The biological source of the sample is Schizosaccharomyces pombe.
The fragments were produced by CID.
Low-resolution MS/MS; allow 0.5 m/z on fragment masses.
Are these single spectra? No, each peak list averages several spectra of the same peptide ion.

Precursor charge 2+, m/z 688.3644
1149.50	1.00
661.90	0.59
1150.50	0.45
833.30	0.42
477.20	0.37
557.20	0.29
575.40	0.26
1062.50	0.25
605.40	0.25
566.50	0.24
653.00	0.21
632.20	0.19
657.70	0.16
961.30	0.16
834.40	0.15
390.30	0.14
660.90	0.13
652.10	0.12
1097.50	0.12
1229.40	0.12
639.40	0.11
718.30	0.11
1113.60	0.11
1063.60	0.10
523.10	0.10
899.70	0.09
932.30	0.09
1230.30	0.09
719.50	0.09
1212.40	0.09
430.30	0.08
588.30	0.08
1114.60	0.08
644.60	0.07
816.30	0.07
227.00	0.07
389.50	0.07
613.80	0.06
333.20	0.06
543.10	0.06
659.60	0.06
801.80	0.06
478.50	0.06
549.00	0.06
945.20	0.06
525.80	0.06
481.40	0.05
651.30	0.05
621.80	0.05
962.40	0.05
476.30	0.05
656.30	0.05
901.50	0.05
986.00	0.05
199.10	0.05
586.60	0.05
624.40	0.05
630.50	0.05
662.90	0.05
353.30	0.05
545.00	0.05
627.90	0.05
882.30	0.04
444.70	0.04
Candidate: ILSTQDLQSGWK
Estimated confidence: 99%
Modifications: none
Elemental formula: C61H98N16O20
Share of listed intensity explained: 55%
Backbone bonds with an ion: 11 of 11
Protein match: Uncharacterized protein C18H10.20c (SPBC18H10.20c, O60150)
Position in protein: 252-263
Species: Schizosaccharomyces pombe
Residues whose order the peaks leave open: none
Assigned peaks:
ion	m/z
y10	1149.50
y10 13C	1150.50
y7	833.30
y4	477.20
y10^2	575.40
y9	1062.50
y5	605.40
y11^2	632.20
y8	961.30
y7 13C	834.40
y3	390.30
b11	1229.40
y6	718.30
y9 13C	1063.60
b11 13C	1230.30
b11-17	1212.40
y5-17	588.30
y7-17	816.30
b2	227.00
y2	333.20
b5	543.10
y8^2	481.40
y8 13C	962.40
a2	199.10
b8-17	882.30